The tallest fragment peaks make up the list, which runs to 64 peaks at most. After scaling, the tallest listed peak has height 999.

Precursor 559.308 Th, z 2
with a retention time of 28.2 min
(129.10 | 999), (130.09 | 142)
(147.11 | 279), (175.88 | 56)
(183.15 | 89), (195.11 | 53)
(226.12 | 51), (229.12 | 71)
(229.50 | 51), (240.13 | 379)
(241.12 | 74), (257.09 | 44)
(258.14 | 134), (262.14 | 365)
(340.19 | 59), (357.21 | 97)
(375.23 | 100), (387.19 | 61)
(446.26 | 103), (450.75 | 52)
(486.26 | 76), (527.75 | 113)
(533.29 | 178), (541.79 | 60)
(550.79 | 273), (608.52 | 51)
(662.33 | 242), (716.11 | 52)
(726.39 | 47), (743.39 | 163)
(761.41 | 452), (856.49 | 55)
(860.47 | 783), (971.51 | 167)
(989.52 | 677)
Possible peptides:
1. KEVVESAIDK (almost certain, 99%)
Calculated mass: 1116.6027 Da; Cleavages seen: 9 of 9; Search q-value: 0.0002; Protein match: CAHS6 (RvY_01096-1, A0A1D1UM97); Residues whose order the peaks leave open: none
What each peak is: [(147.11, "y1"), (262.14, "y2"), (375.23, "y3"), (446.26, "y4"), (533.29, "y5"), (662.33, "y6"), (761.41, "y7"), (860.47, "y8"), (989.52, "y9"), (258.14, "b2"), (357.21, "b3"), (743.39, "b7"), (856.49, "b8"), (971.51, "b9"), (486.26, "b9^2"), (129.10, "y1-H2O"), (130.09, "y1-NH3"), (240.13, "b2-H2O"), (241.12, "b2-NH3"), (340.19, "b3-NH3"), (550.79, "prec-NH3^2"), (229.12, "int(EV)"), (387.19, "int(VESA)")]

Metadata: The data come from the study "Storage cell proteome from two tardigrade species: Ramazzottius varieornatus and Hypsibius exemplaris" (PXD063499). Organisms in this study: Ramazzottius varieornatus and Hypsibius exemplaris. Experimental condition: material: storage cells; treatment: starved 48 h. Protein digestion was performed with trypsin. Measured on Orbitrap Exploris 480 (HCD).